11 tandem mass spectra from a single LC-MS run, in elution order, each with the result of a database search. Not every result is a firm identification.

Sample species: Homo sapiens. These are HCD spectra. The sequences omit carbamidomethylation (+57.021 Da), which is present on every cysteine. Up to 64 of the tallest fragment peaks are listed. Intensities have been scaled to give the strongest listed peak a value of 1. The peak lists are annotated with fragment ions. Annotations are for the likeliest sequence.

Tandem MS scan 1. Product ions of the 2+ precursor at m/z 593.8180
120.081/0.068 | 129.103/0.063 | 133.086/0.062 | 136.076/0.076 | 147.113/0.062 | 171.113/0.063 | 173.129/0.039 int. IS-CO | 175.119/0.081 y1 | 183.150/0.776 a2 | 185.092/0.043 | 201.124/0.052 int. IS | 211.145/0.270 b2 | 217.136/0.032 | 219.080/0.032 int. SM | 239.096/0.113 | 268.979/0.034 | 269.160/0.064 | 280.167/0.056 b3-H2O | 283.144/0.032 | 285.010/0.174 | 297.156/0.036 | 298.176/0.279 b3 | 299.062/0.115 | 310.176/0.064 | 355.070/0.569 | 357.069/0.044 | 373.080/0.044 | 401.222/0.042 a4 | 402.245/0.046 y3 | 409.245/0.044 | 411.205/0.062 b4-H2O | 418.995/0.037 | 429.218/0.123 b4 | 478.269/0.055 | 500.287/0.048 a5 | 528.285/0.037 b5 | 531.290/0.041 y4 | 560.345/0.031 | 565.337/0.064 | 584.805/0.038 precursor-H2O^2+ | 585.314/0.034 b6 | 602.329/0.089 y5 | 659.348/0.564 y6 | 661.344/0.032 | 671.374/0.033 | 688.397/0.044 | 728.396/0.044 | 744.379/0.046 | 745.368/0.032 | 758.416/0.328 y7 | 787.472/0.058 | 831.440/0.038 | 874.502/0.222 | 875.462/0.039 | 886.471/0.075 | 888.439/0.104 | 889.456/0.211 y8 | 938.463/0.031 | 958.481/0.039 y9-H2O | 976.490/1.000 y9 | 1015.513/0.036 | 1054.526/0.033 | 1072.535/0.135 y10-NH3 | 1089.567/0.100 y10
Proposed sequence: PISMVGAEQVR, 99%

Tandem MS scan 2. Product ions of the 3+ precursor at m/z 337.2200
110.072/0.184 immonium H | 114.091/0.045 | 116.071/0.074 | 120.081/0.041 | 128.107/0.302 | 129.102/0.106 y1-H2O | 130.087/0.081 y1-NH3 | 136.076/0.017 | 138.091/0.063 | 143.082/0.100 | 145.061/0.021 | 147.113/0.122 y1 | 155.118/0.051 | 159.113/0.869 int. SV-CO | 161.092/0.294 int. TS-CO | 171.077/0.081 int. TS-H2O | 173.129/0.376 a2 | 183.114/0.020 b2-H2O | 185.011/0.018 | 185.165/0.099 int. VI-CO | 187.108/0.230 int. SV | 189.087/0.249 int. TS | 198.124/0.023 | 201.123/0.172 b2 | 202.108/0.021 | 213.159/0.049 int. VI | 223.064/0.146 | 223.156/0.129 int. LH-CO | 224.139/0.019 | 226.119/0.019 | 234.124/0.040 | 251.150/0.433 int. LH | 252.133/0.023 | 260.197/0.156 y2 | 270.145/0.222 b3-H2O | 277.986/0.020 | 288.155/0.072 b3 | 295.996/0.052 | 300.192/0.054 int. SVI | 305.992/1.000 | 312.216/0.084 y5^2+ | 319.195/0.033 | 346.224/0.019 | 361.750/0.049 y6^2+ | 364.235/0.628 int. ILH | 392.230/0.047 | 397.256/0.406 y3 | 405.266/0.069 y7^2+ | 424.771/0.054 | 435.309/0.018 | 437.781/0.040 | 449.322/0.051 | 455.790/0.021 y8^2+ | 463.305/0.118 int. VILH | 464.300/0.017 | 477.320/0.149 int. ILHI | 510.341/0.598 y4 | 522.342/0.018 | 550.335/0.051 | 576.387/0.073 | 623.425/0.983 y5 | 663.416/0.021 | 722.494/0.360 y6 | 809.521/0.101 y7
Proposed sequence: VTSVILHIK, 99%

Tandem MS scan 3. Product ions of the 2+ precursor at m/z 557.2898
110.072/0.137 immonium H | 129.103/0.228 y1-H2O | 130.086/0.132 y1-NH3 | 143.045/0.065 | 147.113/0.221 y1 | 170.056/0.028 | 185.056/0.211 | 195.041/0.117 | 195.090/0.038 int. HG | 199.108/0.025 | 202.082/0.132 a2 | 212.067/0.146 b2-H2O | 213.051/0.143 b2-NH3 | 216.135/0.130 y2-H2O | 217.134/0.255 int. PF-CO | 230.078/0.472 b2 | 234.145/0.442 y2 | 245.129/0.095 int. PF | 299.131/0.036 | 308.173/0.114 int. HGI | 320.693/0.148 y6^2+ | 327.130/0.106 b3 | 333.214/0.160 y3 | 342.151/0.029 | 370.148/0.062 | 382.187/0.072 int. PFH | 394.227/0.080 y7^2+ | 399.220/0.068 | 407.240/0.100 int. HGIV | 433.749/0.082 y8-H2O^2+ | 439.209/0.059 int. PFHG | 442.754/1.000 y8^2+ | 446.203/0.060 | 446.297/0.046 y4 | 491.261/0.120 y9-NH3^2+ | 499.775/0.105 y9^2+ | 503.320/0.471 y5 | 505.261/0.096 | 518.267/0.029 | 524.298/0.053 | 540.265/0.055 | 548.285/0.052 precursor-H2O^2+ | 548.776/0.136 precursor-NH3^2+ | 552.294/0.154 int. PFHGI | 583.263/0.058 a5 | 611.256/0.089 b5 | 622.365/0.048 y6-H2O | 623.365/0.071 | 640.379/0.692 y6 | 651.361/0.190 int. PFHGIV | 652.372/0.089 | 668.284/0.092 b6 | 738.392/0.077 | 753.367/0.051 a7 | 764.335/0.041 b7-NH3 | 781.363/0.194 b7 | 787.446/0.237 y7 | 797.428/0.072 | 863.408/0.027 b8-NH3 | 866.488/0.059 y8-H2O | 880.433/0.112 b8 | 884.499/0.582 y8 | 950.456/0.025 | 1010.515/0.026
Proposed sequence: DNPFHGIVSK, 99%

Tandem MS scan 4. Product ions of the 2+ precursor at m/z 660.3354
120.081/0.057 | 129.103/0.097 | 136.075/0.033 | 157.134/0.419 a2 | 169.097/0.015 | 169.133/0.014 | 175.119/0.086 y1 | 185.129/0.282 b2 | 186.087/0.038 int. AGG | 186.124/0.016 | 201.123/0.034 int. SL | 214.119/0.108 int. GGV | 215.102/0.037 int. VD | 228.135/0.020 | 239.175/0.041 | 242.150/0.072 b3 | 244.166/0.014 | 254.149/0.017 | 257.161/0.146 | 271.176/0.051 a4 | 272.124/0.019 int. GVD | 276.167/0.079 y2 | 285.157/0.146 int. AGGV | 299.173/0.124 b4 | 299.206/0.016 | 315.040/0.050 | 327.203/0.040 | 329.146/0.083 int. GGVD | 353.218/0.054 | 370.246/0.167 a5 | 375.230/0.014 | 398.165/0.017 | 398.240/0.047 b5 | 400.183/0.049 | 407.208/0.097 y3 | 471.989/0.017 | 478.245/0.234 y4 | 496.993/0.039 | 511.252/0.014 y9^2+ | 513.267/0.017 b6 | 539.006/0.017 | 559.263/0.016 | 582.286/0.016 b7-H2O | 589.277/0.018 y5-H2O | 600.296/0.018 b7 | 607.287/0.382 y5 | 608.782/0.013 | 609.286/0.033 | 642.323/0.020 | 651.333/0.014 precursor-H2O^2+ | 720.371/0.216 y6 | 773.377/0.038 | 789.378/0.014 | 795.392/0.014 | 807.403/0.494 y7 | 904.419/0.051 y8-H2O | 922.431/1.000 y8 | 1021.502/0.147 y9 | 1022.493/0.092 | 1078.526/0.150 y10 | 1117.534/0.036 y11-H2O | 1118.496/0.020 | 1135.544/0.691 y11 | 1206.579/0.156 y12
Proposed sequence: LAGGVDSLEAMTR, 99%

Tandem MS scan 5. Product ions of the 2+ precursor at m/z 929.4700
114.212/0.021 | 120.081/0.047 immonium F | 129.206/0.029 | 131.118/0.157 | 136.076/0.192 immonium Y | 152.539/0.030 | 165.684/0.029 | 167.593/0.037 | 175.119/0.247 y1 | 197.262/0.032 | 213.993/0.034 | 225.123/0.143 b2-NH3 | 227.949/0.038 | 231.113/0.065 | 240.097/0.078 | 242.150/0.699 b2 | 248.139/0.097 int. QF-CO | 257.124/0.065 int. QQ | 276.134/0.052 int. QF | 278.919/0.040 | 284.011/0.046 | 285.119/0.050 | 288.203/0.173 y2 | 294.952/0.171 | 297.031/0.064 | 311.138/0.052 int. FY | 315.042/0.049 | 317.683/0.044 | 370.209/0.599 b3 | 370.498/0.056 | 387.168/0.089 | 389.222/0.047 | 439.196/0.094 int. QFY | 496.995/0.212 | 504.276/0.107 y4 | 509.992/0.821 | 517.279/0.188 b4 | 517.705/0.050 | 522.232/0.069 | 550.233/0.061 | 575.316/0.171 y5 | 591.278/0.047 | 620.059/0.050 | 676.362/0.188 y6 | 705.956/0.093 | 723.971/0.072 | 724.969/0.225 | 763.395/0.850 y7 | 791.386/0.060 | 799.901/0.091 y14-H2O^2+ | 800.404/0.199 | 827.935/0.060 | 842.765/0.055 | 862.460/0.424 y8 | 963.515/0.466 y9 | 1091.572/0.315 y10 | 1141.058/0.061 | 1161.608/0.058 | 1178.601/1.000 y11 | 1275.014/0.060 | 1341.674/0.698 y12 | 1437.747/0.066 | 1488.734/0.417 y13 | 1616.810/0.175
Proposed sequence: LQQFYSQTVSTASELR, 99%

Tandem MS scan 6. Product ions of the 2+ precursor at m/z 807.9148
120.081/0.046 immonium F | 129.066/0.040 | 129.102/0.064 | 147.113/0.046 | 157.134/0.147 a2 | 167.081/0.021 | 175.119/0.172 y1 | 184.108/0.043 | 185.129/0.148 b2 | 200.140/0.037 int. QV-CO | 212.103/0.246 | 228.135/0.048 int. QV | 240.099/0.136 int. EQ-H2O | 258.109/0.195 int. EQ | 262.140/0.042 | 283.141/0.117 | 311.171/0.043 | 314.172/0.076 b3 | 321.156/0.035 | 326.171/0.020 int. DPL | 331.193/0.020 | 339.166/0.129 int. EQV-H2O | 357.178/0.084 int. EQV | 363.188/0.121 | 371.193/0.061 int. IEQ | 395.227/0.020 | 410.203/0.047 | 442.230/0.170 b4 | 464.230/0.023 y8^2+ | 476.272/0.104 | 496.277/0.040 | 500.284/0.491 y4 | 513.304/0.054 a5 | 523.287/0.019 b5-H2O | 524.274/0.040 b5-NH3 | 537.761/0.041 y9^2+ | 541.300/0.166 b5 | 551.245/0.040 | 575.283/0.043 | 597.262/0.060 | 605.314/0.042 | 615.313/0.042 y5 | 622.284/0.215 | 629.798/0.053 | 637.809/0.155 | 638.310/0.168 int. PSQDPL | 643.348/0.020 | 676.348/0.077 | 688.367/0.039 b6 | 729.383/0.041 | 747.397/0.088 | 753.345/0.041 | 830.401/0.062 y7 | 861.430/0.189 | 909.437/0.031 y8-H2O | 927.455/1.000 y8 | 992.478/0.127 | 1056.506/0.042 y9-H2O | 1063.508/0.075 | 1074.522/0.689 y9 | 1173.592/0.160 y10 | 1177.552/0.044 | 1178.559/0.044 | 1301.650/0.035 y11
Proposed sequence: AIEQVFPSQDPLDR, 99%

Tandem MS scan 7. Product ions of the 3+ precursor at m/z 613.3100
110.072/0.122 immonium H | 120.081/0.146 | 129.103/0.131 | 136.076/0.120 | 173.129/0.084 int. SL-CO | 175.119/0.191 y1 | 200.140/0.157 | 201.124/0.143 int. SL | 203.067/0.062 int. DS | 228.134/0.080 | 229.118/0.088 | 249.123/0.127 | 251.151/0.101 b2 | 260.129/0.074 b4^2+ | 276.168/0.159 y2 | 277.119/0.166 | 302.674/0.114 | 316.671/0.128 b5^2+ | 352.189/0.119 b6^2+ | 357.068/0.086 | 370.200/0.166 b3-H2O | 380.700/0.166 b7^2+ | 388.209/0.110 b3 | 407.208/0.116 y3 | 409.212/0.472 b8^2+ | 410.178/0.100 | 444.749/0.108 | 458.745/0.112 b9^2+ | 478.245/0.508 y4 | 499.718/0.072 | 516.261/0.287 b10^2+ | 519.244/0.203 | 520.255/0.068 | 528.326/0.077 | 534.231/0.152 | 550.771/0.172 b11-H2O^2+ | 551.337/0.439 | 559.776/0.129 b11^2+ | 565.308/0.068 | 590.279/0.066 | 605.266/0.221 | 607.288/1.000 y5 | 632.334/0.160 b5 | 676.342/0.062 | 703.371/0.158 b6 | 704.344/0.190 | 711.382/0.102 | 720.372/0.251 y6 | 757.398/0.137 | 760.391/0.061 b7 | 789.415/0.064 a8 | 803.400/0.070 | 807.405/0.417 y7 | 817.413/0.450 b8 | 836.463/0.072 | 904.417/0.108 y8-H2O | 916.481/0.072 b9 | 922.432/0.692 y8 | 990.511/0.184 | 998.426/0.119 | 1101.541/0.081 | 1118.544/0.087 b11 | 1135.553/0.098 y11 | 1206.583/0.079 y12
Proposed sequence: HLHMLAGGVDSLEAMTR, 99%

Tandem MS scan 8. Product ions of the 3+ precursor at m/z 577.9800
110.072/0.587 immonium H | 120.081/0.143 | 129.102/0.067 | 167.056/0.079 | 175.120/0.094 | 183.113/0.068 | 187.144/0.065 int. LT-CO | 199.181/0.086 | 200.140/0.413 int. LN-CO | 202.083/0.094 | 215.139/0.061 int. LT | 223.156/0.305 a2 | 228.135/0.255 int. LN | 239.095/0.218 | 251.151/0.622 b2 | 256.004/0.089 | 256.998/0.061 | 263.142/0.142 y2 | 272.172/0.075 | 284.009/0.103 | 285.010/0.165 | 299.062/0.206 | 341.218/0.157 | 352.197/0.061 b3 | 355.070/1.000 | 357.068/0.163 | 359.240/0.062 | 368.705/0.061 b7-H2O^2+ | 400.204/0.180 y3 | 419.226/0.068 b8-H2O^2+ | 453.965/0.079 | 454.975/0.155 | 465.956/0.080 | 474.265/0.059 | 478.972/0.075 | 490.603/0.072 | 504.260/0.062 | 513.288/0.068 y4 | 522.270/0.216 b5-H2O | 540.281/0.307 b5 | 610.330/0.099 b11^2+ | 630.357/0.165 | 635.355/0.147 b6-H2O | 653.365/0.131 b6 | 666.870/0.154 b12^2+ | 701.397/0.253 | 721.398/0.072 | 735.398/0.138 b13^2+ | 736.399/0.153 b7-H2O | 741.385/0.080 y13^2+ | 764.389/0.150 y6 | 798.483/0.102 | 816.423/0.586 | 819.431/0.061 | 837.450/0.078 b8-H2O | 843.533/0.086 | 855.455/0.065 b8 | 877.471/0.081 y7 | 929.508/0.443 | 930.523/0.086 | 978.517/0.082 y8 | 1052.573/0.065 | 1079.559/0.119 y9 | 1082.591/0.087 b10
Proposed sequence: HLTTSITTLNHLHML, 99%

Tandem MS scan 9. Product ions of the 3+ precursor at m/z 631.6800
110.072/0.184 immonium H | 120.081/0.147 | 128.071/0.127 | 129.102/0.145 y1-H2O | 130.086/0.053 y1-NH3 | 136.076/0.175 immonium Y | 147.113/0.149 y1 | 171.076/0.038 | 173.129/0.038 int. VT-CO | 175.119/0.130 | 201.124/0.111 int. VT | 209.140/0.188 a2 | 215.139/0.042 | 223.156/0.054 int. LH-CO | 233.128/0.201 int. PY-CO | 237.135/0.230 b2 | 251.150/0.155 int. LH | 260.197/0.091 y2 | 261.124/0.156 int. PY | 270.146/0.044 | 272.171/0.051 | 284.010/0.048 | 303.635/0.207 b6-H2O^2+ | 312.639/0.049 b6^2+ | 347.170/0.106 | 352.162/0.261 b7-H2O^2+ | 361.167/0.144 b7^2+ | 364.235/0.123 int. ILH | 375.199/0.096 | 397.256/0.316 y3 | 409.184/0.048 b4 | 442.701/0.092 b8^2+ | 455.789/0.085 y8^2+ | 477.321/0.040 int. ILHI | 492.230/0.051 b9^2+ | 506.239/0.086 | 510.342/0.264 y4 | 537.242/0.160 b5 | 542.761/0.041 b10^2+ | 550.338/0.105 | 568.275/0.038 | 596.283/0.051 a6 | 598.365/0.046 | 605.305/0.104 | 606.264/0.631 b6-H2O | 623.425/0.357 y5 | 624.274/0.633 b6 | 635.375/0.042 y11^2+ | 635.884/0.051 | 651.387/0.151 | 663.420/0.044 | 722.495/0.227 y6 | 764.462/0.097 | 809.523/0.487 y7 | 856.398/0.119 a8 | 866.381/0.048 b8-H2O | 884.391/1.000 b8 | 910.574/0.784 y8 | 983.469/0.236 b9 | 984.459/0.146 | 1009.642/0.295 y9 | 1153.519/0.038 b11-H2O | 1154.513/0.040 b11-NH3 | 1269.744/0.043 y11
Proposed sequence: HVGDQSPYVTSVILHIK, 99%

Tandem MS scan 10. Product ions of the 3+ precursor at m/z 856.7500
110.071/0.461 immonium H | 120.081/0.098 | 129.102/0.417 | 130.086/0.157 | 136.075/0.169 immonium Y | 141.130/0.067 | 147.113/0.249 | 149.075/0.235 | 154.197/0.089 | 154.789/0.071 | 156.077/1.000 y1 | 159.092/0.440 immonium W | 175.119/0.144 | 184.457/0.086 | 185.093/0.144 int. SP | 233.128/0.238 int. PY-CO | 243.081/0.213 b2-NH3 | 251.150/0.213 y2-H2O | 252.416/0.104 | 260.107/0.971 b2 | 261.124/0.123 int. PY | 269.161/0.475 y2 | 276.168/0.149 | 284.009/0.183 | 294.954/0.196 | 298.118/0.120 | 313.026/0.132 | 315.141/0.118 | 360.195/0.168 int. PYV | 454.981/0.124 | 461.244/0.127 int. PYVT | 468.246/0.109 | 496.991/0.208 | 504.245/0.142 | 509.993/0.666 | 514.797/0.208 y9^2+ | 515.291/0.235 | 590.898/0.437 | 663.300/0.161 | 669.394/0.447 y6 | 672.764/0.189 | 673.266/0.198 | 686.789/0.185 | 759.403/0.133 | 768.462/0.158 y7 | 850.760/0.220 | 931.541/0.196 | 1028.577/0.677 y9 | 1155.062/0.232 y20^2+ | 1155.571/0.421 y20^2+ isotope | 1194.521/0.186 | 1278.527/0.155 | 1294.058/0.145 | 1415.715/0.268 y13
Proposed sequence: MQWQN[+0.9840]VEHVGDQSPYVTSVILH, 50%; or MQWQ[+0.9840]NVEHVGDQSPYVTSVILH, 25%; or MQWQNVEHVGDQSPYVTSVILH isolated at M+1, 15%

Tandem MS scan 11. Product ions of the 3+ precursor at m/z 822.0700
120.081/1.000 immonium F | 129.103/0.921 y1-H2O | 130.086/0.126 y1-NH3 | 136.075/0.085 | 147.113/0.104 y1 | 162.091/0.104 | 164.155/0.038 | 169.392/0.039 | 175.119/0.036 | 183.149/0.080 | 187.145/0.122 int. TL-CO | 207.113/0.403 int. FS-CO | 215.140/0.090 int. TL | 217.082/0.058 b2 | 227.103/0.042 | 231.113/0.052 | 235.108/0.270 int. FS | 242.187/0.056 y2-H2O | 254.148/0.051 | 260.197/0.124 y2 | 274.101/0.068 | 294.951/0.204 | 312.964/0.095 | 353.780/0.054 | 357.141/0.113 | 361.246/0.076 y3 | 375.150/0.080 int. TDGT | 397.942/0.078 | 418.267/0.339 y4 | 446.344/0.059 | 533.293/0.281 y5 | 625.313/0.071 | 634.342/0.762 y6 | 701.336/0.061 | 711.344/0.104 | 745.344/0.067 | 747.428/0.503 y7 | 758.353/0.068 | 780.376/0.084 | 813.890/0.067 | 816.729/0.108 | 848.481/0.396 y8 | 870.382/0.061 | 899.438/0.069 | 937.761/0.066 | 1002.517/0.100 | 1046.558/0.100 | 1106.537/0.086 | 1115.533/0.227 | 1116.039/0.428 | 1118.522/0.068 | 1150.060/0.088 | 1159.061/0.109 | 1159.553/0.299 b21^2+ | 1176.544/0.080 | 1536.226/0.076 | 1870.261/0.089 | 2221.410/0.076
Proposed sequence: TN[+0.9840]FEGFLAKRFSGCTLTDGTLK, 90%